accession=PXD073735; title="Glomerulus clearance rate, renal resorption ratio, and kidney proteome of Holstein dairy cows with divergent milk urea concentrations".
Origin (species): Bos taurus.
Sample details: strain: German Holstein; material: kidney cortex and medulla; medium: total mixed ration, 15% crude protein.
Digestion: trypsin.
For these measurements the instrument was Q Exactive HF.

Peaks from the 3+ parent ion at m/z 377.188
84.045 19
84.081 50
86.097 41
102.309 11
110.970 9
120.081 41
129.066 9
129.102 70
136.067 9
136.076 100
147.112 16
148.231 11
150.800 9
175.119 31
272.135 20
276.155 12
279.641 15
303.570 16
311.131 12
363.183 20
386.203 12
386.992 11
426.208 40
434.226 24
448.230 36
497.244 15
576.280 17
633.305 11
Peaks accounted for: y1 = 175.119; y3 = 448.230; y4 = 576.280; y5 = 633.305; b2 = 272.135; b4 = 426.208; b5 = 497.244; y4-H2O(2+) = 279.641; imm Q-NH3 = 84.045
Peptide matches:
  RDPGAGQSWR (0.99)
Formula: C47H72N18O15 | Matched intensity: 30% | Cleavages seen: 6 of 9 | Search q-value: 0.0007 | Source protein: C-type mannose receptor 2 (MRC2, A0A3Q1M5H7) | Protein positions: 752-761 | Taxon: Bos taurus